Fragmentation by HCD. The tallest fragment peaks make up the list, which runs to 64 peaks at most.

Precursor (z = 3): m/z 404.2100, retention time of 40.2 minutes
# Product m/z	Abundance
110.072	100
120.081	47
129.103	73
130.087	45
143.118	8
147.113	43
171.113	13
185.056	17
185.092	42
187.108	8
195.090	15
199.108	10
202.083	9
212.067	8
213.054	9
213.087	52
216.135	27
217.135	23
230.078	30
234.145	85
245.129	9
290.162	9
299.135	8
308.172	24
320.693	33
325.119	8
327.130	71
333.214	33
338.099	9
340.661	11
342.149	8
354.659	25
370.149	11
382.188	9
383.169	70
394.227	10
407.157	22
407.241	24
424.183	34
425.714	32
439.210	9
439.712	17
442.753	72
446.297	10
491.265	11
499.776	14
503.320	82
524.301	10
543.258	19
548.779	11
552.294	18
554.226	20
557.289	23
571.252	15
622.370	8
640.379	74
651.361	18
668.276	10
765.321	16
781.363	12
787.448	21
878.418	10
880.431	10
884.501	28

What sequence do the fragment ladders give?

Precursor m/z = 404.2100, charge = 3+, neutral mass = 1209.608 Da.

Here is the y series, read from the C-terminus and starting from water plus a proton (19.018):
y1 147.113: +128.095 = K
y2 234.145: +87.032 = S
y3 333.214: +99.069 = V
y4 446.297: +113.083 = L/I
y5 503.320: +57.023 = G
y6 640.379: +137.059 = H
y7 787.448: +147.069 = F
y8 884.501: +97.053 = P
Delta (MH+ - last y): 326.11 = a gap consistent with Y + Y

From a start of one proton (1.007), the b ions read from the N-terminal end:
b2 213.087: +212.080 = a gap (could be D + P, in either order)
b3 327.130: +114.043 = N
b4 424.183: +97.053 = P
b5 571.252: +147.069 = F
b 878.418: +307.166 = a gap (residues unknown)
Beyond the last b ion, up to the whole peptide (MH+, less water): 314.19 = a gap (could be K + W, in either order)

That gives [212.080]NPFHGLVSK; these steps do not settle the rest. L = Leu or Ile.

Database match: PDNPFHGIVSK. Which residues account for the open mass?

PD weighs 212.080, for the gap of 212.080.
The whole peptide comes to 1209.614 Da, against 1209.608 measured.

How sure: highly likely
Explained peaks: imm(H) 110.072, imm(F) 120.081, y1-18 129.103, y1-17 130.087, int(GI-28) 143.118, y1 147.113, int(GI) 171.113, a2 185.092, int(VS) 187.108, int(HG) 195.090, int(DN-28) 202.083, b2 213.087, y2-18 216.135, int(PF-28) 217.135, int(DN) 230.078, y2 234.145, int(PF) 245.129, a3 299.135, int(HGI) 308.172, y6^2 320.693, b3 327.130, y3 333.214, b6^2 354.659, int(PFH) 382.188, b7^2 383.169, y7^2 394.227, b4-17 407.157, int(HGIV) 407.241, b4 424.183, int(PFHG) 439.210, b8^2 439.712, y8^2 442.753, y4 446.297, y9-17^2 491.265, y9^2 499.776, y5 503.320, a5 543.258, y10-17^2 548.779, int(PFHGI) 552.294, b5-17 554.226, y10^2 557.289, b5 571.252, y6-18 622.370, y6 640.379, int(PFHGIV) 651.361, y7 787.448, b8 878.418, y8 884.501